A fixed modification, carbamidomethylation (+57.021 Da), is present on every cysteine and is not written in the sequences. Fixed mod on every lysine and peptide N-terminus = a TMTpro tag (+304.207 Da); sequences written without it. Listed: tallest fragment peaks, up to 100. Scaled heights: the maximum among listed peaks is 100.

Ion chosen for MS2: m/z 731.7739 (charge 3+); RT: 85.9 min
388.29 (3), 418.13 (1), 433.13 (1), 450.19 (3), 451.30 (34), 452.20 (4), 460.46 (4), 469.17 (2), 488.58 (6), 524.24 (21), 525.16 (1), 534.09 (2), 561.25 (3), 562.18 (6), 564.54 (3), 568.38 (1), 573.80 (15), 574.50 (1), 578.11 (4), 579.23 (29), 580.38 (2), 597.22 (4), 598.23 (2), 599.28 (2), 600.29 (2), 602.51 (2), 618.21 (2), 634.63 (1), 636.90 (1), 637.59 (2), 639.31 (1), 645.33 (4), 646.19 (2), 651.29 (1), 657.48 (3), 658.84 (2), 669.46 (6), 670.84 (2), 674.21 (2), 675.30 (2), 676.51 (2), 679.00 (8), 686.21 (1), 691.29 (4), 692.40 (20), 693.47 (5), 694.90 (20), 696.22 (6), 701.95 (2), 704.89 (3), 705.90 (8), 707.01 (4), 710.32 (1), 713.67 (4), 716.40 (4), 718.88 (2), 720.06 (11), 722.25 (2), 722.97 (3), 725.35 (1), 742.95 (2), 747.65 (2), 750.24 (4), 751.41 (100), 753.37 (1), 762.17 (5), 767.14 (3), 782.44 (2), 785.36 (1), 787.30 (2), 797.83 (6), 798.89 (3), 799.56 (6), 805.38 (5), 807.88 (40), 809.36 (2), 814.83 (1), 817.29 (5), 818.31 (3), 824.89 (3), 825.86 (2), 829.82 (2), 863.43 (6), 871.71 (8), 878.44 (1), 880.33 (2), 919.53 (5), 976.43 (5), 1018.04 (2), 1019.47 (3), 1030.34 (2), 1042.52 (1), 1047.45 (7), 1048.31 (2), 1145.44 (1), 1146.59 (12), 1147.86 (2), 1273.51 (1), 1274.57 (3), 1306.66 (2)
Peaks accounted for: 451.30 -> y1 +K | 579.23 -> y2 +Q | 692.40 -> y3 +L | 805.38 -> y4 +L | 919.53 -> y5 +N | 750.24 -> b4 | 863.43 -> b5 +I | 976.43 -> b6 +L | 1274.57 -> b9 +AVQ | 694.90 -> b10++ +N | 751.41 -> b11++ +L | 807.88 -> b12++ +L | 561.25 -> y2-H2O | 524.24 -> b7++ or y6++ | 573.80 -> y7++ or b8++ | 871.71 -> b13++ or y13-H2O++ | 1146.59 -> y7 or b8 | 452.20 -> y1 iso1 | 580.38 -> y2 iso1 | 693.47 -> y3 iso1
First choice: QTSEILAVQNLLQK, probability 0.99
Molecular formula: C85[13C]14H171N21[15N]4O29 | Calculated monoisotopic mass: 2192.3026 Da | Error: -1.2 ppm | Backbone bonds with an ion: 8 of 13 | Protein's organism: Homo sapiens | Measured neutral mass: 2192.300 Da

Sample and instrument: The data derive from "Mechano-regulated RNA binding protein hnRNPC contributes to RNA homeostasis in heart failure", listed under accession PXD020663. Source organism: Homo sapiens. The study asks how extracellular matrix remodelling in heart failure changes the RNA-binding protein hnRNPC, its localisation to the sarcomeric Z-disk, and alternative splicing. The proteomics part uses hnRNPC immunoprecipitation and TMT-labelled quantitative proteomics. Proteins were cut into peptides with trypsin. Acquisition details: instrument Orbitrap Fusion Lumos, fragmentation CID. Fragments were measured at unit resolution, so match them within 0.5 m/z.